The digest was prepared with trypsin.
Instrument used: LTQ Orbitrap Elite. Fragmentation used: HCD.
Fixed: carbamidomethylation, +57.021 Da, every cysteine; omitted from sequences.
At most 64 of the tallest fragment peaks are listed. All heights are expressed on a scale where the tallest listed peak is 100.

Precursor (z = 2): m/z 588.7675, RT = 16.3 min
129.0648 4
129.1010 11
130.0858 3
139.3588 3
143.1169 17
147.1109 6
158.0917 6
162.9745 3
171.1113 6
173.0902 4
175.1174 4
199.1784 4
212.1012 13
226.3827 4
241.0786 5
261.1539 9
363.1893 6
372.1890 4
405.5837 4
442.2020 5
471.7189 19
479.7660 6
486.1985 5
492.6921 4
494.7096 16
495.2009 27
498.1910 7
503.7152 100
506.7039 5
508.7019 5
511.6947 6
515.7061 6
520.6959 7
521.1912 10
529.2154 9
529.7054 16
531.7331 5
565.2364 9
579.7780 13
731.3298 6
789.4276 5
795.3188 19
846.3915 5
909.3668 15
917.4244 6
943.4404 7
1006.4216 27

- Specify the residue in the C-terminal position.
  R, that is, arginine.

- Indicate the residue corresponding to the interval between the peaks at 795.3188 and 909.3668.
  Delta = 114.0480; match: asparagine (N) (residue mass 114.0429).

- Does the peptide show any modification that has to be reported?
  Yes. To report: oxidation on M8.

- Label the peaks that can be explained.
  503.7152 [y8++], 1006.4216 [y8], 495.2009 [y8-NH3++], 795.3188 [y6], 143.1169 [a2], 494.7096 [y8-H2O++], 909.3668 [y7], 212.1012 [internal-PN], 565.2364 [y4], 158.0917 [y1-NH3], 171.1113 [b2], 731.3298 [y6-CH4SO], 175.1174 [y1]

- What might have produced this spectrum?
  AVPNTEQM[Oxidation]DR (prob. 98%)

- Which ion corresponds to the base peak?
  The ion y8++ gives the peak at m/z 503.7152; it corresponds to the last 8 residues (PNTEQMDR), charge 2+.

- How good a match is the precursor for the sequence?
  The error is -3.1 ppm, given a calculated m/z of 588.7693.

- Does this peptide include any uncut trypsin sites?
  No missed sites.